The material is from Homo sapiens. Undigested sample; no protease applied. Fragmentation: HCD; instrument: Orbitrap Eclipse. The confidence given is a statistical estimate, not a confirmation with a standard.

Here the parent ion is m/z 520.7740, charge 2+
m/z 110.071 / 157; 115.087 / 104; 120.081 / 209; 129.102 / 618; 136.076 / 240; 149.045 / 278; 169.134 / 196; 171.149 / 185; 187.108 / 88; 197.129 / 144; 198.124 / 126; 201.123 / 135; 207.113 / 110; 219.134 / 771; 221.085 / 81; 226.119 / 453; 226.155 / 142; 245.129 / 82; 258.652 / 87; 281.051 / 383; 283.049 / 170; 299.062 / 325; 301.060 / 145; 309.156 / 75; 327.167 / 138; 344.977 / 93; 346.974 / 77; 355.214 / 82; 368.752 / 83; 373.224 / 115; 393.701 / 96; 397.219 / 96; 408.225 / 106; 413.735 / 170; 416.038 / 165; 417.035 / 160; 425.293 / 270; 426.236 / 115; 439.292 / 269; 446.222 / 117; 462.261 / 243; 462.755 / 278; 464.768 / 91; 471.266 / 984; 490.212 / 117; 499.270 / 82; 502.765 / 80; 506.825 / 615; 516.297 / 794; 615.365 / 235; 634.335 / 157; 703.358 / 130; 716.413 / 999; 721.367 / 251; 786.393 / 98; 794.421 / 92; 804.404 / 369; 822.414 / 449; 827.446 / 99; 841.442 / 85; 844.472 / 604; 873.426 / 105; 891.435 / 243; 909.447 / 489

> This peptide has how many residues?
Length: 10 residues.

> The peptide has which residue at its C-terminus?
Leucine or isoleucine (L/I).

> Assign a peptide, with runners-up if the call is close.
KPFFGGSTSI (99%)

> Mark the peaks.
219.134 y2, 226.155 b2, 373.224 b3, 634.335 b6, 721.367 b7, 822.414 b8, 909.447 b9, 201.123 y2-H2O, 446.222 y5-H2O, 355.214 b3-H2O, 309.156 b6-NH3^2+, 703.358 b7-H2O, 804.404 b8-H2O, 891.435 b9-H2O, 794.421 a8, 120.081 immonium F

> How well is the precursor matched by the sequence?
The deviation from the calculated m/z of 520.7742 is -0.4 ppm.

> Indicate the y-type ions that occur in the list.
y2.

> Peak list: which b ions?
b2, b3, b6, b7, b8 and b9.